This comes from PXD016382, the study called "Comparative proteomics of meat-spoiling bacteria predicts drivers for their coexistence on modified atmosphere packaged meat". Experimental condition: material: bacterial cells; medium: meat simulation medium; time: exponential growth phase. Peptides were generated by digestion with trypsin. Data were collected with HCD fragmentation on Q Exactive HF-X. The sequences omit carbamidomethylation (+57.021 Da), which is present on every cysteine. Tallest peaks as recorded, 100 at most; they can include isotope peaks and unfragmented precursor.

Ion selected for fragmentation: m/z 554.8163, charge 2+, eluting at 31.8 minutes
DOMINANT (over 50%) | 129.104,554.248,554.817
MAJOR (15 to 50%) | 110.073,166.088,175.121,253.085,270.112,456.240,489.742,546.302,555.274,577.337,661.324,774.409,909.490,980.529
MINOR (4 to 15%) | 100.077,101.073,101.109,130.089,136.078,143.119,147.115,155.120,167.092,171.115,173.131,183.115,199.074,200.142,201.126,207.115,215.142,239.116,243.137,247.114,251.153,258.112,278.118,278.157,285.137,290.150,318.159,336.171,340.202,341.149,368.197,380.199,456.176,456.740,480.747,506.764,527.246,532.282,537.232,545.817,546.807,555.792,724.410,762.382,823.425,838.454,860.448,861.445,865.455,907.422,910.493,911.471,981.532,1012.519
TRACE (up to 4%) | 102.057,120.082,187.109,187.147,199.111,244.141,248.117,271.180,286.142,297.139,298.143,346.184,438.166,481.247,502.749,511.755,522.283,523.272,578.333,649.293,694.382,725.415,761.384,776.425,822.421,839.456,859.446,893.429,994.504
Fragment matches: a1 at 101.109 | immonium F at 120.082 | y1 at 175.121 | b2-17 at 183.115 | b2 at 200.142 | b3 at 271.180 | b4-17 at 368.197 | prec-17^2 at 546.302 | prec-17^2 13C at 546.807 | prec^2 at 554.817 | y5 at 577.337 | y6 at 724.410 | y6 13C at 725.415 | y7 at 838.454 | y7 13C at 839.456 | y8 at 909.490 | y8 13C at 910.493 | y9 at 980.529 | y9 13C at 981.532
Ranking:
1. KAANFSTLTR: almost certain
Modified residues: none
Chemical formula: C48H81N15O15
Calculated mass: 1107.6037 Da
Intensity explained: 29%
Bonds covered: 6 of 9
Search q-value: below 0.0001
From protein: Polyisoprenyl-teichoic acid--peptidoglycan teichoic acid transferase TagU (tagU, A0AAW8R9A5)
Species: Carnobacterium divergens
Observed mass: 1107.618 Da